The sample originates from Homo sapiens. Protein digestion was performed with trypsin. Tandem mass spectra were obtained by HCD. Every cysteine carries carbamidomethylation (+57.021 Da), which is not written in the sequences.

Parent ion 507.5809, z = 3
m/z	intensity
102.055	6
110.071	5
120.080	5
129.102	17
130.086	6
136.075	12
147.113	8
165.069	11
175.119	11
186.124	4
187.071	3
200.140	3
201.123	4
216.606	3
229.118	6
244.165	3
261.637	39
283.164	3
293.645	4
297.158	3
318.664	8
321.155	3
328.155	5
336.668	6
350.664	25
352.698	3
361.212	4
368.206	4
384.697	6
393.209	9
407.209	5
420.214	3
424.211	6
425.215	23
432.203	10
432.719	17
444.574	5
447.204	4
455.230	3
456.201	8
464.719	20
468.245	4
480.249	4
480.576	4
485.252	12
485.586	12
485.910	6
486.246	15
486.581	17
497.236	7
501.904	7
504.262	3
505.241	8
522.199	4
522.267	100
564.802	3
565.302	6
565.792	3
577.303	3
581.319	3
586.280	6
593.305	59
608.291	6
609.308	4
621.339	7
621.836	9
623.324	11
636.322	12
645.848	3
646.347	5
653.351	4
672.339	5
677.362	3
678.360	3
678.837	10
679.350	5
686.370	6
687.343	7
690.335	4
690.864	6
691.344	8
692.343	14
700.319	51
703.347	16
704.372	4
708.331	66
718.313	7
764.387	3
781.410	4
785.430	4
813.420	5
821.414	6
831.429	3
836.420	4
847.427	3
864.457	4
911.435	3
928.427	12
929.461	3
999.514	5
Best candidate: M[+15.9949]QRPGNIDAPSYR - 99%
Formula: C63H101N21O21S
Theoretical neutral mass: 1519.7202 Da
Precursor mass error: +0.5 ppm
Share of listed intensity explained: 61%
Source protein: Syncytin-1 (ERVW-1, Q9UQF0)
Position in protein: 41-53
Observed mass: 1519.721 Da
Order not fixed by the main ion series: P4-G5, S11-Y12
Fragment annotation: 136.075 -> Y immonium; 175.119 -> y1; 187.071 -> int(DA); 201.123 -> int(ID-CO); 216.606 -> b3²⁺; 229.118 -> int(ID); 261.637 -> y4²⁺; 293.645 -> b5²⁺; 297.158 -> y5²⁺; 321.155 -> y2-NH3; 350.664 -> b6²⁺; 368.206 -> b3-CH4SO; 407.209 -> b7²⁺; 425.215 -> y3; 432.203 -> b3; 456.201 -> b8-NH3²⁺; 464.719 -> b8²⁺; 486.246 -> precursor-CH4SO³⁺; 486.581 -> precursor-CH4SO³⁺ 13C; 497.236 -> int(PGNID); 501.904 -> precursor-NH3³⁺; 504.262 -> y4-H2O; 505.241 -> y4-NH3; 522.267 -> y4; 586.280 -> b5; 593.305 -> y5; 623.324 -> y11²⁺; 636.322 -> b6-CH4SO; 678.837 -> y12-NH3²⁺; 687.343 -> y12²⁺; 700.319 -> b6; 708.331 -> y6; 821.414 -> y7; 928.427 -> b8